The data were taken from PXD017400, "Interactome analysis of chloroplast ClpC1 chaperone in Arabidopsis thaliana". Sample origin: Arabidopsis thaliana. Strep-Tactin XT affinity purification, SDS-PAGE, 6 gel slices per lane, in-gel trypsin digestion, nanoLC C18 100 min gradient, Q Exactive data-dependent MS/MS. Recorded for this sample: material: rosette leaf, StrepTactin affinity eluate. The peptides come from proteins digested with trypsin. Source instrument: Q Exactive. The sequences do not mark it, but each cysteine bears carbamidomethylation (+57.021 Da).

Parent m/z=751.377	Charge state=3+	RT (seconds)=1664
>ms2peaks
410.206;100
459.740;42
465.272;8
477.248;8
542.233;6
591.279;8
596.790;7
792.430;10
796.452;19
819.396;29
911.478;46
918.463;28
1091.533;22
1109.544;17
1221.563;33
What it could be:
  LGREFSEVVKMQNQNDMVK (confidence 60%)
Observed mass: 2251.109 Da
Matched peaks: b7 at 819.396 | b7^2 at 410.206 | b8 at 918.463 | b8^2 at 459.740